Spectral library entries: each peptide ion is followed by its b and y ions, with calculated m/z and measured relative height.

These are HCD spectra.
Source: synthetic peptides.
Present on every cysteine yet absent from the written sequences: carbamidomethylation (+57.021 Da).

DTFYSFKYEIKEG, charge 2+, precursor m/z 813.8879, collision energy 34
205.082 8% y2
217.082 83% b2
333.177 100% y3
364.150 49% b3
446.261 26% y4
507.269 8% y8^2
527.214 15% b4
575.304 9% y5
614.246 15% b5
632.316 8% y10^2
705.851 6% y11^2
756.374 4% y12^2
776.372 9% b12^2
866.462 17% y7
1013.530 11% y8
1052.472 21% b8
1100.562 30% y9
1181.515 34% b9
1263.626 11% y10
1294.599 6% b10

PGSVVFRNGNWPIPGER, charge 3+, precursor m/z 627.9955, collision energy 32
155.081 75% b2
175.119 36% y1
229.622 9% y4^2
242.114 37% b3
286.164 10% y5^2
334.690 11% y6^2
341.182 21% b4
361.183 4% y3
427.730 4% y7^2
440.250 7% b5
457.746 2% b9^2
458.236 97% y4
513.262 1% y9^2
514.767 17% b10^2
587.319 1% b6
607.807 10% b11^2
648.334 11% y11^2
656.333 7% b12^2
668.373 100% y6
712.875 2% b13^2
721.868 37% y12^2
761.402 6% b14^2
771.402 59% y13^2
820.936 20% y14^2
854.452 6% y7
864.452 50% y15^2
892.963 92% y16^2
914.484 3% b9
1028.527 20% b10
1139.559 2% y10
1214.607 6% b11

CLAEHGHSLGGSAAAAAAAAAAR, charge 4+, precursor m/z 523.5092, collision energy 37
175.119 25% y1
246.156 9% y2
274.122 9% b2
301.174 2% y7^2
317.193 27% y3
345.159 6% b3
388.230 59% y4
403.174 3% b7^2
446.690 8% b8^2
459.267 94% y5
474.202 3% b4
503.232 8% b9^2
530.305 78% y6
531.743 7% b10^2
560.254 16% b11^2
601.342 44% y7
603.770 55% b12^2
611.261 3% b5
639.288 76% b13^2
672.379 17% y8
674.807 100% b14^2
710.325 51% b15^2
743.416 7% y9
745.844 15% b16^2
781.362 4% b17^2
805.341 7% b7
1005.457 3% b9
1062.479 3% b10
1206.532 2% b12

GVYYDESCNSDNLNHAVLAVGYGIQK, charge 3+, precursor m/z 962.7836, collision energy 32
147.113 10% y1
157.097 20% b2
275.171 36% y2
320.160 76% b3
388.255 13% y3
445.277 47% y4
483.224 4% b4
598.251 4% b5
608.340 19% y5
628.362 6% y12^2
665.362 100% y6
685.383 4% y13^2
727.293 4% b6
741.925 2% y14^2
764.430 43% y7
798.946 12% y15^2
814.325 2% b7
835.467 51% y8
856.460 6% y16^2
899.976 17% y17^2
948.551 52% y9
956.997 16% y18^2
1026.442 2% b18^2
1037.013 21% y19^2
1047.620 31% y10
1080.529 36% y20^2
1118.657 25% y11
1145.050 20% y21^2
1202.563 39% y22^2
1255.716 18% y12
1284.095 18% y23^2
1365.627 5% y24^2
1369.759 13% y13
1482.843 3% y14
1596.886 3% y15
1798.945 3% y17

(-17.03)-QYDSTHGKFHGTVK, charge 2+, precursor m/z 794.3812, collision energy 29
147.113 14% y1
246.181 18% y2
275.103 7% b2
347.229 11% y3
390.130 14% b3
404.250 41% y4
477.162 6% b4
505.780 49% y9^2
541.309 25% y5
556.304 15% y10^2
592.760 8% b10^2
599.820 56% y11^2
621.270 8% b11^2
657.333 11% y12^2
671.794 43% b12^2
688.378 27% y6
715.268 32% b6
721.328 100% b13^2
772.290 9% b7
816.473 12% y7
873.494 71% y8
900.385 20% b8
1010.553 29% y9
1047.453 15% b9
1111.601 6% y10
1184.512 22% b10
1241.533 8% b11
1342.581 9% b12
1441.650 4% b13

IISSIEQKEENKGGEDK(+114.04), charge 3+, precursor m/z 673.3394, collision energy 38
227.175 90% b2
261.156 100% y1
314.207 9% b3
376.183 59% y2
401.239 9% b4
505.225 56% y3
562.247 39% y4
619.268 62% y5
747.363 63% y6
752.847 17% y12^2
809.389 12% y13^2
852.905 14% y14^2
861.406 36% y7
896.421 74% y15^2
952.963 15% y16^2
990.449 37% y8
1119.491 68% y9
1247.586 62% y10
1375.645 15% y11
1504.687 18% y12

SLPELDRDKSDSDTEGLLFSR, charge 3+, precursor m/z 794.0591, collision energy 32
175.119 7% y1
201.123 13% b2
262.151 5% y2
409.219 11% y3
522.303 16% y4
628.810 2% b11^2
635.388 7% y5
692.409 39% y6
729.839 2% b13^2
821.452 17% y7
863.424 14% y15^2
920.937 5% y16^2
922.499 25% y8
977.479 22% y17^2
1037.526 10% y9
1042.000 15% y18^2
1090.527 100% y19^2
1124.558 16% y10
1239.585 4% y11
1326.617 5% y12
1454.712 3% y13

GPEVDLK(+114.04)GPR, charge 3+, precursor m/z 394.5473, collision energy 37
136.589 1% y2^2
155.081 25% b2
175.119 22% y1
272.172 16% y2
284.124 19% b3
329.193 100% y3
383.193 2% b4
498.219 2% b5
571.331 20% y4
611.304 2% b6
684.415 6% y5
799.442 13% y6

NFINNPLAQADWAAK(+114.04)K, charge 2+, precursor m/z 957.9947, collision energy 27
147.113 6% y1
262.119 55% b2
375.203 52% b3
389.251 15% y2
460.288 21% y3
489.246 14% b4
531.325 18% y4
603.289 22% b5
656.854 15% y11^2
713.875 8% y12^2
717.404 22% y5
770.897 9% y13^2
827.439 13% y14^2
832.431 21% y6
884.462 6% b8
903.468 31% y7
1012.521 5% b9
1031.527 33% y8
1102.564 43% y9
1215.648 12% y10
1312.701 100% y11
1426.744 18% y12
1526.739 5% b14
1540.787 29% y13

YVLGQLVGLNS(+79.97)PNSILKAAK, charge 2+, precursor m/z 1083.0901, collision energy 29
147.113 5% y1
218.150 13% y2
263.139 36% b2
289.187 33% y3
376.223 12% b3
417.282 24% y4
530.366 28% y5
561.303 29% b5
674.387 60% b6
730.482 11% y7
773.456 43% b7
830.477 16% b8
895.482 37% y17^2
941.578 63% y9
952.024 54% y18^2
974.519 9% b18^2
1057.604 8% b10
1108.576 15% y10
1222.619 22% y11
1392.725 100% y13
1491.793 34% y14
1604.877 10% y15